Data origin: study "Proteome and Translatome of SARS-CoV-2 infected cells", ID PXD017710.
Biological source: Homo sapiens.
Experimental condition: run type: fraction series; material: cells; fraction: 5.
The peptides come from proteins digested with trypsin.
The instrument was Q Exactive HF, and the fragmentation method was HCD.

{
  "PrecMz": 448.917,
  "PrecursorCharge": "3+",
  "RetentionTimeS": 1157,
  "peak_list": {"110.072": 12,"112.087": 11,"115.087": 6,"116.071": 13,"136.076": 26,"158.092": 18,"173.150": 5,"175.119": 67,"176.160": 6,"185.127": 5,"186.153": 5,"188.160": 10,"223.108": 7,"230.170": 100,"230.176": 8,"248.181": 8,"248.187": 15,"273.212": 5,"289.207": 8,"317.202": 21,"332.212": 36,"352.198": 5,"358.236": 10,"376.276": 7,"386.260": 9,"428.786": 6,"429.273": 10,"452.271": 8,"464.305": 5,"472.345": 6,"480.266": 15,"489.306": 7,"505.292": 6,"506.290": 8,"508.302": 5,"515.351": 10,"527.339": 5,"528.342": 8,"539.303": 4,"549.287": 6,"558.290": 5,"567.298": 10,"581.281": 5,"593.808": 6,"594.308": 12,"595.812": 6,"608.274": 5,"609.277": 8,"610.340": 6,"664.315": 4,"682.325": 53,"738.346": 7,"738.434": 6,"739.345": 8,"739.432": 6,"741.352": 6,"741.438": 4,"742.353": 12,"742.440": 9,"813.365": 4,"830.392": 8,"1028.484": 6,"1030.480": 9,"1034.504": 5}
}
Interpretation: (tmt)-SYSDMK(tmt)R [99%]
Theoretical neutral mass: 1343.7273 Da | Cleavages seen: 6 of 6 | Stretches of unproven order: none
Fragment assignments:
imm. R-NH3	112.087
imm. Y	136.076
y1-NH3	158.092
y1	175.119
tag ion	230.170
a1	289.207
b1	317.202
y3^2	332.212
a2	452.271
b2	480.266
y2-NH3	515.351
a3	539.303
b3-H2O	549.287
b3	567.298
b4-H2O	664.315
b4	682.325
b5	813.365